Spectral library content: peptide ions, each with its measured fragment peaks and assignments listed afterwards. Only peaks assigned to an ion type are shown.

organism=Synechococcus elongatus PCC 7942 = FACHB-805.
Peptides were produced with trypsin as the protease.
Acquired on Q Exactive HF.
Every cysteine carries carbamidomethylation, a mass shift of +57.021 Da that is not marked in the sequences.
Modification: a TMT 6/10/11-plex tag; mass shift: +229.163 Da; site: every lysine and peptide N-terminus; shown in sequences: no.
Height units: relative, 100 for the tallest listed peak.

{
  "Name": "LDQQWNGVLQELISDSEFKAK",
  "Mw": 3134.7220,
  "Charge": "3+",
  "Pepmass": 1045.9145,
  "peak_mz": [230.170, 376.276, 458.281, 714.398, 584.361, 1170.612, 1071.542, 120.081, 343.254, 1369.775, 447.313, 159.092, 371.192, 1014.521, 586.340, 1167.716, 315.259, 900.476, 1283.687, 476.324, 951.635, 1142.615, 741.929, 804.574, 1483.866, 271.140, 1540.800, 983.567, 1482.854, 686.403],
  "I": [100, 68, 28, 23, 22, 21, 20, 20, 19, 17, 15, 13, 12, 12, 11, 10, 9, 8, 8, 7, 7, 6, 6, 6, 6, 5, 5, 5, 5, 5],
  "annotation": ["tag ion", "y1", "b2", "b4", "y6²⁺", "b8", "b7", "imm F", "b1", "y8", "y2", "imm W", "internal-LQE", "b6", "b3", "y6", "a1", "b5", "b9", "y4²⁺", "y4", "a8", "y9²⁺", "y3", "y9 M+1", "internal-NGV", "b11", "y13²⁺", "y9", "a4"]
}
Probability correct: 99%

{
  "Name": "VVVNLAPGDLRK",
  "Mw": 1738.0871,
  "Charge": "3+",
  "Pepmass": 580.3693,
  "peak_mz": [230.170, 323.234, 376.276, 641.418, 329.239, 428.307, 527.376, 301.244, 754.502, 914.562, 645.461, 825.539, 299.171, 897.536, 705.936, 457.785, 985.599, 449.271, 313.187, 1094.642, 270.108, 656.401, 1212.726, 327.203, 628.435, 515.350, 800.483, 400.312, 606.867, 726.508, 112.087],
  "I": [100, 67, 37, 34, 25, 23, 16, 16, 14, 13, 12, 10, 8, 8, 6, 6, 6, 5, 5, 5, 5, 5, 4, 4, 4, 4, 3, 3, 3, 3, 3],
  "annotation": ["tag ion", "y3²⁺", "y1", "b4", "b1", "b2", "b3", "a1", "b5", "y6", "y3", "b6", "internal-NLA", "y6-NH3", "y11²⁺", "y6²⁺", "y7", "y6-NH3²⁺", "internal-VVN", "b9", "internal-PGD", "y10²⁺", "y9", "internal-VNL", "y3-NH3", "y2-NH3", "y5-NH3", "a2", "y9²⁺", "a5", "imm R-NH3"]
}
Probability correct: 99%

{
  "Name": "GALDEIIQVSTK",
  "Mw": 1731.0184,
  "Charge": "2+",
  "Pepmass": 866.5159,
  "peak_mz": [230.170, 586.340, 715.383, 376.276, 828.467, 564.356, 358.229, 1069.610, 941.552, 477.324, 330.234, 663.424, 287.192, 791.483, 904.568, 471.313, 687.388, 800.472, 1146.696, 443.318, 1168.680, 1017.651, 358.160],
  "I": [100, 30, 29, 28, 18, 17, 15, 11, 11, 9, 9, 9, 9, 8, 8, 7, 6, 6, 4, 4, 4, 3, 3],
  "annotation": ["tag ion", "b4", "b5", "y1", "b6", "y3", "b2", "b8", "b7", "y2", "a2", "y4", "b1", "y5", "y6", "b3", "a5", "a6", "y8", "a3", "b9", "y7", "internal-LDE"]
}
Probability correct: 99%